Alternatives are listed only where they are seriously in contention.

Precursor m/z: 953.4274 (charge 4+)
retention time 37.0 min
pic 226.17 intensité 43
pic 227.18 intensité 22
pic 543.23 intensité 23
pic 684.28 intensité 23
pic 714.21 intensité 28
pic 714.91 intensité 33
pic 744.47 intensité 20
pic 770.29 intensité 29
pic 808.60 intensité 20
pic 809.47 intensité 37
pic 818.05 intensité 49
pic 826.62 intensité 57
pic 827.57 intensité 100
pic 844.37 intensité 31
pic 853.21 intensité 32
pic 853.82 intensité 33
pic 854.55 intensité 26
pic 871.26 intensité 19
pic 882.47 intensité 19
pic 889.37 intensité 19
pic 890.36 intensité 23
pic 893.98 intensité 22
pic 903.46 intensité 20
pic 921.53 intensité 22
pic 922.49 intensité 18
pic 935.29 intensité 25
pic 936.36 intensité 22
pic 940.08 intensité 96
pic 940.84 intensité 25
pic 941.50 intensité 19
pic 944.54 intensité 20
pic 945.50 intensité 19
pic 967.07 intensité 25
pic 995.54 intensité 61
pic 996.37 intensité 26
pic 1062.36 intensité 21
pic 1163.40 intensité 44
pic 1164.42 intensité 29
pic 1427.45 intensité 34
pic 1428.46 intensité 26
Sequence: RKEEM[+15.9949]AETATPSASEAVQPEPQPDETGEDHDVEGK (90%)
Mods: oxidation on M5
Formula: C155H244N44O66S
Calculated mass: 3809.6810 Da
Mass error: -0.1 ppm
Matched intensity: 38%
Cleavages seen: 9 of 34
Neutral mass: 3809.680 Da
Residues the ladder does not order: R1-E4, M5-E7, T8-A9, P11-E15, V17-Q18, P19-Q22, P23-D29, H30-K35
Ion assignments: 543.23 [b4], 684.28 [y6], 714.21 [y13^2], 818.05 [b15^2], 853.82 [b16^2], 890.36 [b7], 893.98 [b17-H2O^2], 940.08 [y17^2], 967.07 [b18^2], 1062.36 [b9], 1163.40 [b10], 1164.42 [b10 isotope], 1427.45 [y13], 1428.46 [y13 isotope]

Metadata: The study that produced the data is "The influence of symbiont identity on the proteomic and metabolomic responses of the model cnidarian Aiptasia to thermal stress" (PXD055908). The biological source of the sample is Exaiptasia diaphana. Recorded for this sample: material: host tissue fraction (symbionts removed). Proteins were proteolysed with trypsin. Spectra were acquired by HCD fragmentation; the instrument was Orbitrap Fusion Lumos. MS2 resolution: low (0.5 m/z tolerance).